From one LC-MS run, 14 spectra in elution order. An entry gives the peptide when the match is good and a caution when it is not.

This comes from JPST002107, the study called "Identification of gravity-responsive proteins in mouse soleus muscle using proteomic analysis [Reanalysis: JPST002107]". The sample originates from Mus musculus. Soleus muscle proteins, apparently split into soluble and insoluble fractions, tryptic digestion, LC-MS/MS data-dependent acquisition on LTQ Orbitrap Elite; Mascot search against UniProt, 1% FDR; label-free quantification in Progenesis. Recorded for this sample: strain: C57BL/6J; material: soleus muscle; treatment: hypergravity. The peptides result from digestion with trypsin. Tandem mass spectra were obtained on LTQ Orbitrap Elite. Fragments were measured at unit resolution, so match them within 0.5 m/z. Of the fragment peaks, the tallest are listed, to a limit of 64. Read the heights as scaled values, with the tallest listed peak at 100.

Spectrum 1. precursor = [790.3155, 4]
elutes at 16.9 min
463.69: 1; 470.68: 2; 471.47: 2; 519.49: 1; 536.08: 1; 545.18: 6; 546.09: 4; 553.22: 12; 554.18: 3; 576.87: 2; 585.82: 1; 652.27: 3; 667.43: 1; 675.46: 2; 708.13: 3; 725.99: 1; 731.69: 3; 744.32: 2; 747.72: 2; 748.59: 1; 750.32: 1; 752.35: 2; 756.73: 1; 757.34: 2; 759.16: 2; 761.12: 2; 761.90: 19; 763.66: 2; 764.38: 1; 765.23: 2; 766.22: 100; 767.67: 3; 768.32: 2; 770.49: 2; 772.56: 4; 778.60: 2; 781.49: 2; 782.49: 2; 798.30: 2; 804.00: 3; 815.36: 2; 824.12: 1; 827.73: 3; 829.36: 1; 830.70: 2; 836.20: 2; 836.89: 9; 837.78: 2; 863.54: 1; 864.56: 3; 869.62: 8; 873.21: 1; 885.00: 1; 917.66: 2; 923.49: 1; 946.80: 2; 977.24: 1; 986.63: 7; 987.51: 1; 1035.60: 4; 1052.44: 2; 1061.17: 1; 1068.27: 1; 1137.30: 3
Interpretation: HRDHEHKDDEDDS[Phospho]EEDYHHVPSHGR
Probability: 95%
Peak labels: 553.22 y5; 652.27 y6; 731.69 y12^2+; 815.36 y13^2+; 1052.44 y17^2+; 470.68 b7^2+; 765.23 b12^2+; 1035.60 b16^2+; 869.62 b20^3+; 836.89 b20-H3PO4^3+; 766.22 parent-H3PO4^4+; 554.18 y5 isotope

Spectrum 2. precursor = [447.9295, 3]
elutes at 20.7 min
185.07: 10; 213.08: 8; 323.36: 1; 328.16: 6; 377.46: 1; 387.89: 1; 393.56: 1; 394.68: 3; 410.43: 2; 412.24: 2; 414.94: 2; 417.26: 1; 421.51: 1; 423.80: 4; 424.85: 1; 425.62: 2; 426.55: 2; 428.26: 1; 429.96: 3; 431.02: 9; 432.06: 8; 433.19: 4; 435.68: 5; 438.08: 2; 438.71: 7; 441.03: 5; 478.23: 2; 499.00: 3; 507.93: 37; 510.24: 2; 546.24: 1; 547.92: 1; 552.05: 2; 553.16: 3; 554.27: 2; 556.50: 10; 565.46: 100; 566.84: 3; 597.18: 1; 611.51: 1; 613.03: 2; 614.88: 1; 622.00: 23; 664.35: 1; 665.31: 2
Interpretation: VLDPEGK[Carbamidomethyl]GTIKK
Probability: 50%
Also possible: VLDPEGKGTIK[Carbamidomethyl]K 15%
Peak labels, assuming the first: 394.68 y7^2+; 507.93 y9^2+; 565.46 y10^2+; 622.00 y11^2+; 213.08 b2; 328.16 b3; 556.50 y10-H2O^2+; 185.07 a2

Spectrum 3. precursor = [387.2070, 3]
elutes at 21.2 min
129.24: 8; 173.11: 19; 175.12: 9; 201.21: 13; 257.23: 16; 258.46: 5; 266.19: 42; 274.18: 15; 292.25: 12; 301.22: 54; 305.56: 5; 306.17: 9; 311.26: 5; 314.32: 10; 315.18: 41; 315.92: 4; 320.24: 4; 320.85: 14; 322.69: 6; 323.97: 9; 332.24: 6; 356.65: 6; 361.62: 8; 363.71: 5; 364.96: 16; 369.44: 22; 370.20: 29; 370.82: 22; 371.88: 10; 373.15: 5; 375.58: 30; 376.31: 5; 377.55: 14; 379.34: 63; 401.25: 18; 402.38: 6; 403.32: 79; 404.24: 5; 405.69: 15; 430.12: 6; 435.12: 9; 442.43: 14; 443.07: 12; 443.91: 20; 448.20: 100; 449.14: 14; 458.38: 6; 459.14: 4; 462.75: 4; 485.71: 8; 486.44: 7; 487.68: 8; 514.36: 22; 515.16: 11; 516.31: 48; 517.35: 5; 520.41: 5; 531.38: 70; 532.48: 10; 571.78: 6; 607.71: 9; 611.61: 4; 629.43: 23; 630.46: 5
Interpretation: DQASKVQQQK
Probability: 80%
Peak labels: 403.32 y3; 531.38 y4; 629.43 b6; 379.34 b7^2+; 315.18 b3 or b6^2+; 404.24 y3 isotope; 532.48 y4 isotope

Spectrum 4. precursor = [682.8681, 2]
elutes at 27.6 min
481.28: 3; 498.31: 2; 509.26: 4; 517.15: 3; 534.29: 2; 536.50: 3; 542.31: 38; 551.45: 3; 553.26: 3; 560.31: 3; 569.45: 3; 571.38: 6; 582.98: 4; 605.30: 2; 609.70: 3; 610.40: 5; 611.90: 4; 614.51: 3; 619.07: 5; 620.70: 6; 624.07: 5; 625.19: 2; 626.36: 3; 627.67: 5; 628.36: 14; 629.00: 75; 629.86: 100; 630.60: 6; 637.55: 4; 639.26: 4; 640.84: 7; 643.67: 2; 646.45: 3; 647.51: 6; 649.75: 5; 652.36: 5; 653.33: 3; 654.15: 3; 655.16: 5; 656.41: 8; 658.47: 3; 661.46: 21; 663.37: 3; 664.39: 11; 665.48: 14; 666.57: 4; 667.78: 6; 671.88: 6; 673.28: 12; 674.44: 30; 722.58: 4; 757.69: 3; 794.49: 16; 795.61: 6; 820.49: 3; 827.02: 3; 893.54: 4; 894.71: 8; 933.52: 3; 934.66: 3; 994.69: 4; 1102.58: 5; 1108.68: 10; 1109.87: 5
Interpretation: AK[Carbamidomethyl]NTVIATGGYGR
Probability: 40%
Also possible: [Carbamidomethyl]-AKNTVIATGGYGR 35%
Peak labels, assuming the first: 509.26 y5; 610.40 y6; 794.49 y8; 893.54 y9; 994.69 y10; 1108.68 y11; 571.38 b5; 663.37 y7-H2O; 664.39 y7-NH3; 795.61 y8 isotope; 1109.87 y11 isotope

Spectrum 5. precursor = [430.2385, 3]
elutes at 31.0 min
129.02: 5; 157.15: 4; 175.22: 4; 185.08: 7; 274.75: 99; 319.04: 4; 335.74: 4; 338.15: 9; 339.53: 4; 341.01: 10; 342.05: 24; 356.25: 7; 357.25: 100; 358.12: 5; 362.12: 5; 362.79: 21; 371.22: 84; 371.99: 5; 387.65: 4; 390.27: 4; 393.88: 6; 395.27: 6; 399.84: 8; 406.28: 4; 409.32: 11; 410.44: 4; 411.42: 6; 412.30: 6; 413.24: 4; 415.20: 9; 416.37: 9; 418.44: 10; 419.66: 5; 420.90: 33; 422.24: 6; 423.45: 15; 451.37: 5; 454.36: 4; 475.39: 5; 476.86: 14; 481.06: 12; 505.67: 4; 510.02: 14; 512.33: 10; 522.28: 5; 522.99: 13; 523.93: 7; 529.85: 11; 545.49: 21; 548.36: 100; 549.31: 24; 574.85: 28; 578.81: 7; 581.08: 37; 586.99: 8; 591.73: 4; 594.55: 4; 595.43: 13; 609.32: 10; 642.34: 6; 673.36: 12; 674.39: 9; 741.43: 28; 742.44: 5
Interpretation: AGAAEK[Carbamidomethyl]GVPLYR
Probability: 40%
Also possible: AGAAE[Carbamidomethyl]KGVPLYR 35%
Peak labels, assuming the first: 175.22 y1; 338.15 y2; 451.37 y3; 548.36 y4; 274.75 y4^2+; 510.02 y8^2+; 545.49 y9^2+; 581.08 y10^2+; 609.32 y11^2+; 129.02 b2; 642.34 b7; 741.43 b8; 371.22 b8^2+; 157.15 y1-H2O; 549.31 y4 isotope; 742.44 b8 isotope

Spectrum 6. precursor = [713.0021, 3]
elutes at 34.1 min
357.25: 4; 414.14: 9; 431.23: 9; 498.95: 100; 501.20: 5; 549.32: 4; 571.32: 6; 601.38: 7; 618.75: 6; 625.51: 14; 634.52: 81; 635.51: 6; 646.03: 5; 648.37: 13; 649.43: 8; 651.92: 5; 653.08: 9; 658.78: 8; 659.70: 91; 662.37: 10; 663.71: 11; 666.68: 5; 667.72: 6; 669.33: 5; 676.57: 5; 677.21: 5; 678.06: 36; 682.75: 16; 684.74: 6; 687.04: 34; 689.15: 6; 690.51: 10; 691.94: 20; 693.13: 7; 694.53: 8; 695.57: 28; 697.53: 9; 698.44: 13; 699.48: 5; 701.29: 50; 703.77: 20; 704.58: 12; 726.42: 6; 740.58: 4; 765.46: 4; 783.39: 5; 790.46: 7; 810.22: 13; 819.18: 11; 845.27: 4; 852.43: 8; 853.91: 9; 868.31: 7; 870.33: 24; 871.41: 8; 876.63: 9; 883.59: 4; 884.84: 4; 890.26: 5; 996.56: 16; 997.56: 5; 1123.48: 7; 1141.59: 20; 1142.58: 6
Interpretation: GSP[Oxidation]GADGPAGSP[Oxidation]GTP[Oxidation]GPQGIAGQR
Probability: 35%
Peak labels: 431.23 y4; 601.38 y6; 883.59 y9; 996.56 y10; 498.95 y10^2+; 549.32 y11^2+; 634.52 y13^2+; 678.06 y14^2+; 790.46 y17^2+; 819.18 y18^2+; 876.63 y19^2+; 501.20 b6; 726.42 b9; 783.39 b10; 870.33 b11; 1141.59 b14; 571.32 b14^2+; 853.91 b20^2+; 625.51 y13-H2O^2+; 697.53 y15-H2O^2+; 852.43 b11-H2O; 1123.48 b14-H2O; 414.14 y4-NH3 or y8^2+; 871.41 b11 isotope; 997.56 y10 isotope; 1142.58 b14 isotope

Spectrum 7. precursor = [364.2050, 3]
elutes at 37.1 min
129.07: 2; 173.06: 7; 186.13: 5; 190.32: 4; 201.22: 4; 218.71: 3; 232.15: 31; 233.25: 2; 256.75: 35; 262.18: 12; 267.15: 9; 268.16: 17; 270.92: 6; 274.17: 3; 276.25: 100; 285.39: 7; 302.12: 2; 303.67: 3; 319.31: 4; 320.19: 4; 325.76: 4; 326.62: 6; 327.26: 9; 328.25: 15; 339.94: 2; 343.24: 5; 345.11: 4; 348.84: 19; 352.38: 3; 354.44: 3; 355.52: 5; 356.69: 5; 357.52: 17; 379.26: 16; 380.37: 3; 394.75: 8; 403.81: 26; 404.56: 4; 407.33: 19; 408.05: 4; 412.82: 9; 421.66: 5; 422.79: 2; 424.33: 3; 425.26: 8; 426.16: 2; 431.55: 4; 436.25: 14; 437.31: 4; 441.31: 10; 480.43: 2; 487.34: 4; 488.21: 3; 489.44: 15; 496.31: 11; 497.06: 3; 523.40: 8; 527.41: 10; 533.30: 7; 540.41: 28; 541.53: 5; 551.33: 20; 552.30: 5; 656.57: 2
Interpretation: IKPVLMM[Oxidation]N[Deamidated]K
Probability: 50%
Also possible: IKPVLM[Oxidation]MN[Deamidated]K 40%
Peak labels, assuming the first: 262.18 y2; 540.41 y4; 327.26 y5^2+; 489.44 y8^2+; 551.33 b5; 276.25 b5^2+; 541.53 y4 isotope; 552.30 b5 isotope

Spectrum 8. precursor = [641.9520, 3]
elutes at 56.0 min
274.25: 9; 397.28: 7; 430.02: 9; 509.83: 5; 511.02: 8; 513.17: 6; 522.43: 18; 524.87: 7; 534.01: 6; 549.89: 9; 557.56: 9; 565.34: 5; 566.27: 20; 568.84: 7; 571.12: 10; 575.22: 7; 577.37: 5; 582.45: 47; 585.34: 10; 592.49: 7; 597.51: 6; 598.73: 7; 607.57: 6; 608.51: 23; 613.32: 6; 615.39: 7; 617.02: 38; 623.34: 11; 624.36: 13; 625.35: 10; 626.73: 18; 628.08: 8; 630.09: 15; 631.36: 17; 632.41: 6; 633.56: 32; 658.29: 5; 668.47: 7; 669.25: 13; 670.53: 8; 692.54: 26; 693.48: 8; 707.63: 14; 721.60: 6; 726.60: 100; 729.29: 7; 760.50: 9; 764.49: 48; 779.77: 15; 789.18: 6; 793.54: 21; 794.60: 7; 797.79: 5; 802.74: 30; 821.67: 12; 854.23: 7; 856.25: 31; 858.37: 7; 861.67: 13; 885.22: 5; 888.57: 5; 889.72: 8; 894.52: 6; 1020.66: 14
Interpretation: HN[Deamidated]NC[Carbamidomethyl]MAEC[Carbamidomethyl]LTPTIYAK
Probability: 55%
Also possible: HNN[Deamidated]C[Carbamidomethyl]MAEC[Carbamidomethyl]LTPTIYAK 40%
Peak labels, assuming the first: 692.54 y6; 793.54 y7; 397.28 y7^2+; 534.01 y9^2+; 633.56 y11^2+; 779.77 y13^2+; 658.29 b5; 729.29 b6; 858.37 b7; 430.02 b7^2+; 509.83 b8^2+; 566.27 b9^2+; 617.02 b10^2+; 889.72 b15^2+; 577.37 y5-H2O; 888.57 y8-H2O; 693.48 y6 isotope; 794.60 y7 isotope

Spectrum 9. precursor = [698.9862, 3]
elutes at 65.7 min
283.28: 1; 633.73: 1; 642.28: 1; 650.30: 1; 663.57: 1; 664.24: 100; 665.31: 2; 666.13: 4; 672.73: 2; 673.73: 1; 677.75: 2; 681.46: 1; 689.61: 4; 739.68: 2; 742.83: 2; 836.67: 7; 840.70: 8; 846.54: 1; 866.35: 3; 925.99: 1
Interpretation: no peptide assigned

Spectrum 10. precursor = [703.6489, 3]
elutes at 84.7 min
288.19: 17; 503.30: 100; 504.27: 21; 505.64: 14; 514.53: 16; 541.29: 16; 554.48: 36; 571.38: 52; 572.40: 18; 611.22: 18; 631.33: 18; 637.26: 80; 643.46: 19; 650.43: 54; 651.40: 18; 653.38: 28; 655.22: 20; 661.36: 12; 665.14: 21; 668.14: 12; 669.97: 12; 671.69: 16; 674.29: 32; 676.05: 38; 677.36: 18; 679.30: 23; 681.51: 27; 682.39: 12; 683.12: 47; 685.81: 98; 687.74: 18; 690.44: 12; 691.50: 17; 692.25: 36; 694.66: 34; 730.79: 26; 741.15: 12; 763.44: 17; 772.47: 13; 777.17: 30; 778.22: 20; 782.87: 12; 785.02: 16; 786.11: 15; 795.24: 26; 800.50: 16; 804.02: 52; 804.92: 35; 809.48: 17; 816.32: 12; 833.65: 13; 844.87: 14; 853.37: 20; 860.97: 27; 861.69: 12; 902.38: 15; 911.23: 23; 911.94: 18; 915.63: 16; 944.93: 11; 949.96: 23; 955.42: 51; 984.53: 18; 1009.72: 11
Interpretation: EAPFTHFD[Carbamidomethyl]PSC[Carbamidomethyl]LFPAC[Carbamidomethyl]R
Probability: 30%
Also possible: EAPFTH[Carbamidomethyl]FDPSC[Carbamidomethyl]LFPAC[Carbamidomethyl]R 5%
Peak labels, assuming the first: 503.30 y4; 650.43 y5; 763.44 y6; 554.48 y9^2+; 955.42 y15^2+; 637.26 y15^3+; 683.12 b6; 804.02 b13^2+; 504.27 y4 isotope; 651.40 y5 isotope

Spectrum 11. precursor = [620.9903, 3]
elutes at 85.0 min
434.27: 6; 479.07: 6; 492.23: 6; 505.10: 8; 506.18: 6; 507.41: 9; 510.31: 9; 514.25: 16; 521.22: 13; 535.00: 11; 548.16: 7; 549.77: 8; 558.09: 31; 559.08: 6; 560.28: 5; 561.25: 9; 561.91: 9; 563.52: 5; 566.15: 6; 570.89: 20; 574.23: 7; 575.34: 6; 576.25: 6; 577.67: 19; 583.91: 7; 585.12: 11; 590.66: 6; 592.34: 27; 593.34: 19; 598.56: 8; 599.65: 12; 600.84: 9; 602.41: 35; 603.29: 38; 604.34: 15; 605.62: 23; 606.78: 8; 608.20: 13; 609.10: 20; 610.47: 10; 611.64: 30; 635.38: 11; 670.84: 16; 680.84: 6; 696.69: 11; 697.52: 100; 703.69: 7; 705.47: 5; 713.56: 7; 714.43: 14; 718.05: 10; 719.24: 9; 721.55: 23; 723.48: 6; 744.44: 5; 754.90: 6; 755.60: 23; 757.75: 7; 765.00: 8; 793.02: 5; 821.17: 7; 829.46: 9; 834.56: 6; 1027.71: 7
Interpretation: TIRPMDIEAIEASVM[Carbamidomethyl]K
Probability: 55%
Also possible: TIRPMDIEAIEASVMK[Carbamidomethyl] 15%
Peak labels, assuming the first: 434.27 y3; 521.22 y4; 592.34 y5; 721.55 y6; 834.56 y7; 697.52 y12^2+; 1027.71 b9; 514.25 b9^2+; 570.89 b10^2+; 635.38 b11^2+; 670.84 b12^2+; 714.43 b6 or b13^2+

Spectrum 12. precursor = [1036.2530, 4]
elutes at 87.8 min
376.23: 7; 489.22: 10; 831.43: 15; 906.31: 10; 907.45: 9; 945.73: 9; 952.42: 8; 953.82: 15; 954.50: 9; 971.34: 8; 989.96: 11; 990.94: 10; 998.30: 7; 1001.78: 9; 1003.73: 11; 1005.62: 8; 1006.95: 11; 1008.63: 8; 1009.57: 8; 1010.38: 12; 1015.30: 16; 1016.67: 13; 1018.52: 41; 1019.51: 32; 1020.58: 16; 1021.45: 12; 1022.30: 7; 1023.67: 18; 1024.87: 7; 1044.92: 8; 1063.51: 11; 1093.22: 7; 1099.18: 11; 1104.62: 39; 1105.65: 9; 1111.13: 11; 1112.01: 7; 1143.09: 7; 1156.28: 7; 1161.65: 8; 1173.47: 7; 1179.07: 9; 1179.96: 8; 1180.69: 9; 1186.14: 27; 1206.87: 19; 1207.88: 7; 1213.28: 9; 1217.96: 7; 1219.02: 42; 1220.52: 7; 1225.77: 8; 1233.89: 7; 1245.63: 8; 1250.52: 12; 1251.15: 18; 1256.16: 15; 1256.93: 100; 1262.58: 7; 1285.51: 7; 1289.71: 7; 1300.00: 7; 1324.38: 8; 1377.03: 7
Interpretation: AADEVAEGKLN[Deamidated]DHFPLVVWQTGSGTQTNMNVNEVISNR
Probability: 45%
Also possible: AADEVAEGKLNDHFPLVVWQ[Deamidated]TGSGTQTNMNVNEVISNR 20%
Peak labels, assuming the first: 376.23 y3; 489.22 y4; 831.43 y7; 1289.71 y11; 1015.30 y27^3+; 1111.13 b20^2+; 1161.65 b21^2+; 1233.89 b23^2+; 989.96 b28^3+; 1104.62 b31^3+; 1219.02 b34^3+; 1016.67 y19-H2O^2+

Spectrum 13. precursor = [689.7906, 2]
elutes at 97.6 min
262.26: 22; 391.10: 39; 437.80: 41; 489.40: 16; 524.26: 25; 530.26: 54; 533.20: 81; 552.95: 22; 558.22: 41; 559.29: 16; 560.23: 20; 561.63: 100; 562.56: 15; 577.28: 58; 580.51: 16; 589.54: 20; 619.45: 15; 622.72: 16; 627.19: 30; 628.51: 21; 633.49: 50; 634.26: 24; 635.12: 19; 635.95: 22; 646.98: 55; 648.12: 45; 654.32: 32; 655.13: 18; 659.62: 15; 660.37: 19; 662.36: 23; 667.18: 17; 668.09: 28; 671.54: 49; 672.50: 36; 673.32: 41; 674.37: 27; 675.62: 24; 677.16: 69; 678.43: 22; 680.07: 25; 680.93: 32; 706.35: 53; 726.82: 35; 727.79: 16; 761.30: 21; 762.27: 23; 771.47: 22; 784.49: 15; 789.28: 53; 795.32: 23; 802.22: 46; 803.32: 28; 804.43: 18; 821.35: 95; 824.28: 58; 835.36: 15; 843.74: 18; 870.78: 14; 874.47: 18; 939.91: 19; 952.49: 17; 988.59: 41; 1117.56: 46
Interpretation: C[Pyro-carbamidomethyl]LGPFDEWESR
Probability: 75%
Peak labels: 262.26 y2; 391.10 y3; 577.28 y4; 706.35 y5; 821.35 y6; 533.20 y8^2+; 561.63 y9^2+; 558.22 b5; 673.32 b6; 802.22 b7; 988.59 b8; 1117.56 b9; 560.23 y4-NH3; 680.93 parent-H2O^2+; 559.29 b5 isotope; 803.32 b7 isotope

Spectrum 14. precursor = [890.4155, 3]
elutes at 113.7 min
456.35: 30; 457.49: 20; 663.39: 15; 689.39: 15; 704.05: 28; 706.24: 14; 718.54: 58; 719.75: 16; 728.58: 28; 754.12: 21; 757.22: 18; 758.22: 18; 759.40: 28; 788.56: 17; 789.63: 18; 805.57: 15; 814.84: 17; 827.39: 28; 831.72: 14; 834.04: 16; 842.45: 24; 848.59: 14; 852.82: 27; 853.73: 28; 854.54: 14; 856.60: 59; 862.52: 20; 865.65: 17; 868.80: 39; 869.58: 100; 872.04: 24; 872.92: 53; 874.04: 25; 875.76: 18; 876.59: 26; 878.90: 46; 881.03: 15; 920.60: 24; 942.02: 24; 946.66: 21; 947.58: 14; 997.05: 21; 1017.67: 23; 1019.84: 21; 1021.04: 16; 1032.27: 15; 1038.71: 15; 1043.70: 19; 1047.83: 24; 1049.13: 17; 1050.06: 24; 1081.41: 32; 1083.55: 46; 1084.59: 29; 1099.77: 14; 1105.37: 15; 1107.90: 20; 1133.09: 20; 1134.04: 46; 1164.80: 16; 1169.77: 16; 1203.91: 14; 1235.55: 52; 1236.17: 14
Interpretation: TVGM[Oxidation]VAGDEESYEVFADLFDPVIK with a sodium ion in place of a proton (+21.982 Da); the site is not settled
Probability: 90%
Peak labels: 456.35 y4; 718.54 y6; 831.72 y7; 946.66 y8; 1017.67 y9; 1164.80 y10; 789.63 y13^2+; 1019.84 y17^2+; 1083.55 y19^2+; 1133.09 y20^2+; 1235.55 y22^2+; 876.59 b9; 704.05 b13^2+; 862.52 b16^2+; 1050.06 b19^2+; 1107.90 b20^2+; 947.58 y8 isotope